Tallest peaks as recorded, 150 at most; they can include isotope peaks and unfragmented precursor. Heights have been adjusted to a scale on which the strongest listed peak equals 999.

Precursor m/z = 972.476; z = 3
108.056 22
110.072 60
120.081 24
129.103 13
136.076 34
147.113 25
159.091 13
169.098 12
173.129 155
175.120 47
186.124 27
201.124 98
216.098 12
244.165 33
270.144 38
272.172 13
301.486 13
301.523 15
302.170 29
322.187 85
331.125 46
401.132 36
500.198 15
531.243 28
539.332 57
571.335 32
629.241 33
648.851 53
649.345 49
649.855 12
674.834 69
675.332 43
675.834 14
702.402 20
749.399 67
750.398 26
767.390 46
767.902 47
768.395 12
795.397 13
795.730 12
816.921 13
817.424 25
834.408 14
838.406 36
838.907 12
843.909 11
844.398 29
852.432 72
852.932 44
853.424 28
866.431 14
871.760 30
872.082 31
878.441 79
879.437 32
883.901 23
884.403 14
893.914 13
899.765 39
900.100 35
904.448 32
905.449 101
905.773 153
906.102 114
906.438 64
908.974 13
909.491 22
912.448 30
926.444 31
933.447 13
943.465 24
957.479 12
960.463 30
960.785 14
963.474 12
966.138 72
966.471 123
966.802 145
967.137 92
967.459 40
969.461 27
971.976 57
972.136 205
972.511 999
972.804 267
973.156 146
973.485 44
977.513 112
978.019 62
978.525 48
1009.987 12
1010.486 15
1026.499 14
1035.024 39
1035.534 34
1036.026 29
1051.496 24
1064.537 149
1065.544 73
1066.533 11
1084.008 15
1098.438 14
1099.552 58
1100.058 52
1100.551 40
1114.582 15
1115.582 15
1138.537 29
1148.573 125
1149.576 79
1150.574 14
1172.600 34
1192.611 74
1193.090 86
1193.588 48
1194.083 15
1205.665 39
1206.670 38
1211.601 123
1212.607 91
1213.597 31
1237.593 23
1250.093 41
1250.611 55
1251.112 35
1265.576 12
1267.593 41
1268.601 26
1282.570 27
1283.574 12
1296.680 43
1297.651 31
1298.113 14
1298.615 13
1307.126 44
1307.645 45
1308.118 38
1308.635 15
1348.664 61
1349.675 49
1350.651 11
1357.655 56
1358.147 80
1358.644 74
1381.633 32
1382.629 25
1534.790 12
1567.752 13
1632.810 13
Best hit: SLTNDWEDHLAVK[Carboxymethyl]HFSVEGQLEFR (75%)
Fragment ions:
175.120 y1
322.187 y2
749.399 y6
878.441 y7
977.513 y8
1064.537 y9
1211.601 y10
1348.664 y11
674.834 y11^2
1534.790 y12
767.902 y12^2
817.424 y13^2
909.491 y15^2
1193.090 y19^2
1250.611 y20^2
1307.645 y21^2
872.082 y21^3
905.773 y22^3
943.465 y23^3
201.124 b2
302.170 b3
531.243 b5
1098.438 b9
1282.570 b11
1381.633 b12
1567.752 b13
926.444 b15^2
1084.008 b18^2
960.463 y8-17
1026.499 y17-18^2
843.909 b14-18^2
844.398 b14-17^2
173.129 a2
216.098 int. TN
331.125 int. TND
110.072 imm(H)
120.081 imm(F)
159.091 imm(W)
675.332 y11^2 iso1
675.834 y11^2 iso2
750.398 y6 iso1
879.437 y7 iso1
906.102 y22^3 iso1
906.438 y22^3 iso2
978.525 y8 iso1
1065.544 y9 iso1
1193.588 y19^2 iso1
1194.083 y19^2 iso2
1212.607 y10 iso1
1251.112 y20^2 iso1
1283.574 b11 iso1
1349.675 y11 iso1
1382.629 b12 iso1

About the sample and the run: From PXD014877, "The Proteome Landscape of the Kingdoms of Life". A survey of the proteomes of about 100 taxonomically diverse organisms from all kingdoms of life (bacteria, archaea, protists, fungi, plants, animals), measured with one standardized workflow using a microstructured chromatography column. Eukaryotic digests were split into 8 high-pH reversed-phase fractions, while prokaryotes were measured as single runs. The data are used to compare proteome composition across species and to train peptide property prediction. Enzymatic digestion was performed using trypsin. Measured on Q Exactive (HCD).